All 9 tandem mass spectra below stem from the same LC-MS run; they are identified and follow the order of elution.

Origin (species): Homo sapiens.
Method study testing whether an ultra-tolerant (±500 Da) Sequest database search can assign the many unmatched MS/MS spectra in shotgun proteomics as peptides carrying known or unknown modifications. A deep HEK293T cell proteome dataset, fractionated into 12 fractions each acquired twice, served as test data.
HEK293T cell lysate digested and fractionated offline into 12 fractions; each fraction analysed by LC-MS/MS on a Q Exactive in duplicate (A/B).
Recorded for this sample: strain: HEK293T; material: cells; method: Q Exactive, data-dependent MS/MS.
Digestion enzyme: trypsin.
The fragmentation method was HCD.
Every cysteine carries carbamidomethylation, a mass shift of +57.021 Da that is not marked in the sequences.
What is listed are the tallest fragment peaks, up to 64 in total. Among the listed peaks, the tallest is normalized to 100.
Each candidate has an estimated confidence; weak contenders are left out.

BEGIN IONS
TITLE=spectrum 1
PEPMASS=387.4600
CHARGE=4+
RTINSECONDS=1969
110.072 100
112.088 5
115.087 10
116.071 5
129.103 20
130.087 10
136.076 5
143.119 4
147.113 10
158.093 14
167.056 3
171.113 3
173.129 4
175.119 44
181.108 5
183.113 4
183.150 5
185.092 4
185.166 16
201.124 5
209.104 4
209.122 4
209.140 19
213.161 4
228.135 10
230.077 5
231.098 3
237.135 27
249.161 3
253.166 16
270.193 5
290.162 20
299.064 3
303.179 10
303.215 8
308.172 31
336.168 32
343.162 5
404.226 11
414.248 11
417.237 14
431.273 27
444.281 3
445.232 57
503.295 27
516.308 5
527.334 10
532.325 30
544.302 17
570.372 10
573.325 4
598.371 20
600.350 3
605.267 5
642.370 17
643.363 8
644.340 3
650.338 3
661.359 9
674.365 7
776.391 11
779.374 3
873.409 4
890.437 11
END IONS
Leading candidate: HVAHVLNDETQRK
Posterior probability: 0.99
Chemical formula: C65H107N23O21
Intensity explained: 62%
Cleavages seen: 11 of 12
Protein's organism: Homo sapiens
Residues whose order the peaks leave open: H1-V2
Interpreted peaks:
| m/z | ion |
|---|---|
| 147.11 | y(1) |
| 303.22 | y(2) |
| 431.27 | y(3) |
| 532.33 | y(4) |
| 661.36 | y(5) |
| 776.39 | y(6) |
| 890.44 | y(7) |
| 237.14 | b(2) |
| 308.17 | b(3) |
| 445.23 | b(4) |
| 544.30 | b(5) |
| 129.10 | y(1)-H2O |
| 130.09 | y(1)-NH3 |
| 414.25 | y(3)-NH3 |
| 644.34 | y(5)-NH3 |
| 873.41 | y(7)-NH3 |
| 290.16 | b(3)-H2O |
| 209.14 | a(2) |
| 417.24 | a(4) |
| 516.31 | a(5) |
| 143.12 | internal VA-CO |
| 171.11 | internal VA |
| 181.11 | internal AH-CO |
| 185.17 | internal VL-CO |
| 209.10 | internal AH |
| 213.16 | internal VL |
| 228.14 | internal LN |
| 230.08 | internal ND |
| 231.10 | internal ET |
| 343.16 | internal LND |
| 110.07 | H immonium |
| 112.09 | R-NH3 immonium |

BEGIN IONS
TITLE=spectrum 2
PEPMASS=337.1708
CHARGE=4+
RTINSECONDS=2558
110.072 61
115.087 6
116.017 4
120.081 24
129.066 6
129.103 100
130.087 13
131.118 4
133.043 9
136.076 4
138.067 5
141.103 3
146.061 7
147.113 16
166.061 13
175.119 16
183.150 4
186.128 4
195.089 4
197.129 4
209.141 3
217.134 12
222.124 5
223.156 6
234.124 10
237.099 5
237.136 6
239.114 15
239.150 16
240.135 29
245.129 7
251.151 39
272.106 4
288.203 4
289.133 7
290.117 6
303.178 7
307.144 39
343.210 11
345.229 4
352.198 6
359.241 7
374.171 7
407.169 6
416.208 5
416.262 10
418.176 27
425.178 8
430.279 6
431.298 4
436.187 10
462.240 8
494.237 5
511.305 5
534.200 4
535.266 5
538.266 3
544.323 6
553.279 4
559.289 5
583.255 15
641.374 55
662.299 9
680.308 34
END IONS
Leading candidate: IHTGEKPFECK
Posterior probability: 0.90
Competing matches: LHTGEKPFECK 0.05
Mass alone cannot separate the I and L versions.
Chemical formula: C59H92N16O18S
Intensity explained: 56%
Cleavages seen: 8 of 10
Residues whose order the peaks leave open: I1-H2, G4-E5
Interpreted peaks under the best match:
| m/z | ion |
|---|---|
| 147.11 | y(1) |
| 307.14 | y(2) |
| 436.19 | y(3) |
| 583.26 | y(4) |
| 680.31 | y(5) |
| 251.15 | b(2) |
| 352.20 | b(3) |
| 538.27 | b(5) |
| 129.10 | y(1)-H2O |
| 130.09 | y(1)-NH3 |
| 289.13 | y(2)-H2O |
| 290.12 | y(2)-NH3 |
| 418.18 | y(3)-H2O |
| 662.30 | y(5)-H2O |
| 223.16 | a(2) |
| 374.17 | internal PFE |
| 425.18 | internal HTGE |
| 534.20 | internal PFEC |
| 110.07 | H immonium |
| 120.08 | F immonium |
| 133.04 | C(cam) immonium |

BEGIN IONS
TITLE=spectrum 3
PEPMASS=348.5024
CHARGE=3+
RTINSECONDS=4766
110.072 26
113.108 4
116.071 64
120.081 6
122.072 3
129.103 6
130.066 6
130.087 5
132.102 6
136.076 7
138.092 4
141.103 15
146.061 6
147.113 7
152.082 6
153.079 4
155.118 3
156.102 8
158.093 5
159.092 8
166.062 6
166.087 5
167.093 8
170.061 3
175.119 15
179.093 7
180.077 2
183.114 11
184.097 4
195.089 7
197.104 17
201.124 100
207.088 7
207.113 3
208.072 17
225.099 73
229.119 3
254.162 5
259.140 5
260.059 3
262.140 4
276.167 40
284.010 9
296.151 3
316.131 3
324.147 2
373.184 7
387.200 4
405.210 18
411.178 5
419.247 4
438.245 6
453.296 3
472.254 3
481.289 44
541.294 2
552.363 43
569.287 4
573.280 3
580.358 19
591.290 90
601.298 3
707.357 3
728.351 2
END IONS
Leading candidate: DLSHWETR
Posterior probability: 0.99
Chemical formula: C45H66N14O15
Intensity explained: 40%
Cleavages seen: 6 of 7
Protein's organism: Homo sapiens
Residues whose order the peaks leave open: D1-L2
Interpreted peaks:
| m/z | ion |
|---|---|
| 175.12 | y(1) |
| 276.17 | y(2) |
| 405.21 | y(3) |
| 591.29 | y(4) |
| 296.15 | y(4)²⁺ |
| 728.35 | y(5) |
| 229.12 | b(2) |
| 158.09 | y(1)-NH3 |
| 259.14 | y(2)-NH3 |
| 387.20 | y(3)-H2O |
| 573.28 | y(4)-H2O |
| 201.12 | a(2) |
| 411.18 | internal SHW |
| 110.07 | H immonium |
| 159.09 | W immonium |

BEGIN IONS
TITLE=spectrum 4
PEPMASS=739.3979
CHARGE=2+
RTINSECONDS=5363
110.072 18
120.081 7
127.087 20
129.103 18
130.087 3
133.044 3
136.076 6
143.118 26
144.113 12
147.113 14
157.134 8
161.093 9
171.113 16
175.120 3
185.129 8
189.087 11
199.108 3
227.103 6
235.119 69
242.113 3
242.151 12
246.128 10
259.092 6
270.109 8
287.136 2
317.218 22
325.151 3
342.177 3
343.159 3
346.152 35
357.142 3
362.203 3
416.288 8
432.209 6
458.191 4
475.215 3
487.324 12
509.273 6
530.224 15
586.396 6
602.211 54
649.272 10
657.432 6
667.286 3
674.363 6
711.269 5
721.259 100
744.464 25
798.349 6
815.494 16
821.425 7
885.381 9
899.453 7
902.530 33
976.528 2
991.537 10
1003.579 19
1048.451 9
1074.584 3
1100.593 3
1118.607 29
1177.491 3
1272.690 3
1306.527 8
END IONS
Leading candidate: [Carbamyl]-TSKDTSASAVAVGLK
Posterior probability: 0.95
Competing matches: TSK[Carbamyl]DTSASAVAVGLK 0.05
The fragments leave the site open.
Chemical formula: C61H108N18O24
Intensity explained: 30%
Cleavages seen: 11 of 14
Protein's organism: Homo sapiens
Residues whose order the peaks leave open: T1-K3, G13-L14
Interpreted peaks under the best match:
| m/z | ion |
|---|---|
| 147.11 | y(1) |
| 317.22 | y(3) |
| 416.29 | y(4) |
| 487.32 | y(5) |
| 586.40 | y(6) |
| 657.43 | y(7) |
| 744.46 | y(8) |
| 815.49 | y(9) |
| 902.53 | y(10) |
| 1003.58 | y(11) |
| 1118.61 | y(12) |
| 475.22 | b(4) |
| 129.10 | y(1)-H2O |
| 130.09 | y(1)-NH3 |
| 1100.59 | y(12)-H2O |
| 342.18 | b(3)-H2O |
| 343.16 | b(3)-NH3 |
| 458.19 | b(4)-NH3 |
| 242.15 | internal AVA |
| 432.21 | internal SKDT |

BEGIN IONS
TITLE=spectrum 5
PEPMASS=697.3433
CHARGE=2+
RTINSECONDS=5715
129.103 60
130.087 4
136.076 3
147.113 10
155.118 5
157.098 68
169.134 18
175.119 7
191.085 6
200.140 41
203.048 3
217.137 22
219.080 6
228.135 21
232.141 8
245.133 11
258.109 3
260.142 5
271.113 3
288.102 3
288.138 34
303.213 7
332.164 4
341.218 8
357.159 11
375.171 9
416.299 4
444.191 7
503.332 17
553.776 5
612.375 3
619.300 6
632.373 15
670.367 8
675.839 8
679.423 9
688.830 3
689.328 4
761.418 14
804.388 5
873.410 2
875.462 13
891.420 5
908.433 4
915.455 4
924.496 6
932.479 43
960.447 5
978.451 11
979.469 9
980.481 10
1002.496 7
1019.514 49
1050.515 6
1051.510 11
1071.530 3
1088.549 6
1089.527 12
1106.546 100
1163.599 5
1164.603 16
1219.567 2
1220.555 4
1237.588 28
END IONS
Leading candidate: [Carbamyl]-LMSSGNEESLRK
Posterior probability: 0.99
Chemical formula: C55H96N18O22S
Intensity explained: 65%
Cleavages seen: 11 of 11
Protein's organism: Homo sapiens
Residues whose order the peaks leave open: none
Interpreted peaks:
| m/z | ion |
|---|---|
| 147.11 | y(1) |
| 303.21 | y(2) |
| 416.30 | y(3) |
| 503.33 | y(4) |
| 632.37 | y(5) |
| 761.42 | y(6) |
| 875.46 | y(7) |
| 932.48 | y(8) |
| 1019.51 | y(9) |
| 1106.55 | y(10) |
| 553.78 | y(10)²⁺ |
| 1237.59 | y(11) |
| 619.30 | y(11)²⁺ |
| 157.10 | b(1) |
| 288.14 | b(2) |
| 375.17 | b(3) |
| 130.09 | y(1)-NH3 |
| 915.46 | y(8)-NH3 |
| 1002.50 | y(9)-NH3 |
| 1089.53 | y(10)-NH3 |
| 1219.57 | y(11)-H2O |
| 1220.56 | y(11)-NH3 |
| 357.16 | b(3)-H2O |
| 444.19 | b(4)-H2O |
| 129.10 | a(1) |
| 260.14 | a(2) |
| 688.83 | prec-NH3²⁺ |
| 191.09 | internal MS-CO |
| 219.08 | internal MS |
| 689.33 | prec-NH3²⁺ iso1 |

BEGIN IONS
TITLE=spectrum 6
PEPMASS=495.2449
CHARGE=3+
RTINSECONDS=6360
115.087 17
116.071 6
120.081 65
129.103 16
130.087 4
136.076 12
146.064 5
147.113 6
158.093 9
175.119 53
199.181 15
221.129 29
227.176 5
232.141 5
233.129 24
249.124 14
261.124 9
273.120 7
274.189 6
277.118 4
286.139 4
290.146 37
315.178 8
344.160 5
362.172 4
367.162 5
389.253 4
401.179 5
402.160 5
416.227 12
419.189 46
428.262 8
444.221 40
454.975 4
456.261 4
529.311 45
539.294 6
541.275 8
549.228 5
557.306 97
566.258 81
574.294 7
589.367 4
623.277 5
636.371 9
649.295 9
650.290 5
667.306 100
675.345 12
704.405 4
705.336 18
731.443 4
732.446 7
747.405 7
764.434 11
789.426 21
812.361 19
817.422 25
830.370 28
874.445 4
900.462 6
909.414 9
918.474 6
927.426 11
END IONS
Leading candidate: TGREIPYTFEDR
Posterior probability: 0.99
Chemical formula: C65H98N18O22
Intensity explained: 80%
Cleavages seen: 9 of 11
Protein's organism: Homo sapiens
Residues whose order the peaks leave open: T1-R3
Interpreted peaks:
| m/z | ion |
|---|---|
| 175.12 | y(1) |
| 290.15 | y(2) |
| 419.19 | y(3) |
| 566.26 | y(4) |
| 667.31 | y(5) |
| 830.37 | y(6) |
| 927.43 | y(7) |
| 315.18 | b(3) |
| 158.09 | b(3)²⁺ |
| 444.22 | b(4) |
| 557.31 | b(5) |
| 817.42 | b(7) |
| 918.47 | b(8) |
| 273.12 | y(2)-NH3 |
| 401.18 | y(3)-H2O |
| 402.16 | y(3)-NH3 |
| 549.23 | y(4)-NH3 |
| 649.30 | y(5)-H2O |
| 812.36 | y(6)-H2O |
| 909.41 | y(7)-H2O |
| 539.29 | b(5)-H2O |
| 900.46 | b(8)-H2O |
| 416.23 | a(4) |
| 529.31 | a(5) |
| 789.43 | a(7) |
| 221.13 | internal TF-CO |
| 233.13 | internal PY-CO |
| 249.12 | internal TF |
| 261.12 | internal PY |
| 277.12 | internal FE |
| 344.16 | internal PYT-H2O |
| 362.17 | internal PYT |
| 456.26 | internal GREI |
| 120.08 | F immonium |
| 136.08 | Y immonium |

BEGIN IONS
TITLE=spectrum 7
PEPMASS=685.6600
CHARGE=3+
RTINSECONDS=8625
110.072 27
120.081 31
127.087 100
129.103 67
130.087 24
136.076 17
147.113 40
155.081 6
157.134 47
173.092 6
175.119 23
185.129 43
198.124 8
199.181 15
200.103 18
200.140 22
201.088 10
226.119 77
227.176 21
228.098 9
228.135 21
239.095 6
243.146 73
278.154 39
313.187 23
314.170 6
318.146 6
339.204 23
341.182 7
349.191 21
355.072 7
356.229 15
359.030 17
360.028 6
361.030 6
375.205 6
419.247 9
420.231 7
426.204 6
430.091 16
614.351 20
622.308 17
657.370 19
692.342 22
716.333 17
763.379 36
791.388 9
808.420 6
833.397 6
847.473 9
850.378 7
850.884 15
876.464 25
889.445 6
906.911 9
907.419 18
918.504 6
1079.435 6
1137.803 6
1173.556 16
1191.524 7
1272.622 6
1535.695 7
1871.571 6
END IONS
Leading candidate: [Carbamyl]-AKLAEQAERYDDMAAAMK
Posterior probability: 0.90
Chemical formula: C85H139N25O30S2
Intensity explained: 37%
Cleavages seen: 7 of 17
Protein's organism: Homo sapiens
Residues whose order the peaks leave open: A1-K2, A4-D12, M13-A14
Interpreted peaks:
| m/z | ion |
|---|---|
| 147.11 | y(1) |
| 278.15 | y(2) |
| 349.19 | y(3) |
| 420.23 | y(4) |
| 622.31 | y(6) |
| 850.38 | y(15)²⁺ |
| 906.91 | y(16)²⁺ |
| 243.15 | b(2) |
| 356.23 | b(3) |
| 129.10 | y(1)-H2O |
| 130.09 | y(1)-NH3 |
| 226.12 | b(2)-NH3 |
| 339.20 | b(3)-NH3 |
| 314.17 | internal LAE |
| 136.08 | Y immonium |
| 907.42 | y(16)²⁺ iso1 |

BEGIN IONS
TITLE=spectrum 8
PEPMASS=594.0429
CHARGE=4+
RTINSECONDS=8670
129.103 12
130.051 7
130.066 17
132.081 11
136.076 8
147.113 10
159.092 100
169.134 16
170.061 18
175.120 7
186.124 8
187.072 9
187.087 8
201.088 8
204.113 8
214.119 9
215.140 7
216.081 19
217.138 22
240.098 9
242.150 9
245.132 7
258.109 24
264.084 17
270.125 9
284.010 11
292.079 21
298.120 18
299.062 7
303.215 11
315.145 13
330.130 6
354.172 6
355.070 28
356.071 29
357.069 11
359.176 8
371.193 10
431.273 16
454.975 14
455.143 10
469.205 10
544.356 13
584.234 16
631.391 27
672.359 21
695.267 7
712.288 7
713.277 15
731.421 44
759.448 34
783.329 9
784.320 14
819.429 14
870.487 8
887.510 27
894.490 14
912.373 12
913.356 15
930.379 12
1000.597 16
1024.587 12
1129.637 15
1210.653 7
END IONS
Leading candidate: QNKDDEAEWQELQQSIQRK
Posterior probability: 0.99
Chemical formula: C99H157N31O37
Intensity explained: 49%
Cleavages seen: 10 of 18
Protein's organism: Homo sapiens
Residues whose order the peaks leave open: Q1-E8, W9-Q10
Interpreted peaks:
| m/z | ion |
|---|---|
| 147.11 | y(1) |
| 303.22 | y(2) |
| 431.27 | y(3) |
| 544.36 | y(4) |
| 631.39 | y(5) |
| 759.45 | y(6) |
| 887.51 | y(7) |
| 1000.60 | y(8) |
| 1129.64 | y(9) |
| 930.38 | b(8) |
| 129.10 | y(1)-H2O |
| 870.49 | y(7)-NH3 |
| 469.21 | b(4)-NH3 |
| 584.23 | b(5)-NH3 |
| 712.29 | b(6)-H2O |
| 713.28 | b(6)-NH3 |
| 783.33 | b(7)-H2O |
| 784.32 | b(7)-NH3 |
| 912.37 | b(8)-H2O |
| 913.36 | b(8)-NH3 |
| 201.09 | internal EA |
| 240.10 | internal QE-H2O |
| 242.15 | internal LQ |
| 258.11 | internal QE |
| 315.15 | internal WQ |
| 330.13 | internal EAE |
| 371.19 | internal QEL |
| 159.09 | W immonium |

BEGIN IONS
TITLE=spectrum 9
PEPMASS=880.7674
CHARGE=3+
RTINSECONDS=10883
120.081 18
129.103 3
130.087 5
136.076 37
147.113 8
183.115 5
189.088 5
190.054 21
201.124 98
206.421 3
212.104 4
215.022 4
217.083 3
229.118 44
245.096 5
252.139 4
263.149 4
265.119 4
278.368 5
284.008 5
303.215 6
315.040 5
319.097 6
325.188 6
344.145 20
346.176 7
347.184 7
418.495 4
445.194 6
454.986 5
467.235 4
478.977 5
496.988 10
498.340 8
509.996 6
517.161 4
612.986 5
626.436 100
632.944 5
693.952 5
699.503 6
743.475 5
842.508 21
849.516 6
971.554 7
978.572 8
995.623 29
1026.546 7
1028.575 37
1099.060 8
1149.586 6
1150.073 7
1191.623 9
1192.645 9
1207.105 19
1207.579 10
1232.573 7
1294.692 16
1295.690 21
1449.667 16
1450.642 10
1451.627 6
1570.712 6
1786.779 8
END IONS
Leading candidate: DLDTGEEVTRDFAYGETDPLIRK
Posterior probability: 0.90
Chemical formula: C114H178N30O42
Intensity explained: 53%
Cleavages seen: 9 of 22
Protein's organism: Homo sapiens
Residues whose order the peaks leave open: D1-L2, G5-Y14, T17-D18, P19-I21
Interpreted peaks:
| m/z | ion |
|---|---|
| 147.11 | y(1) |
| 303.22 | y(2) |
| 626.44 | y(5) |
| 842.51 | y(7) |
| 971.55 | y(8) |
| 1028.58 | y(9) |
| 229.12 | b(2) |
| 344.15 | b(3) |
| 445.19 | b(4) |
| 129.10 | y(1)-H2O |
| 130.09 | y(1)-NH3 |
| 201.12 | a(2) |
| 189.09 | internal DT-CO |
| 217.08 | internal DT |
| 120.08 | F immonium |
| 136.08 | Y immonium |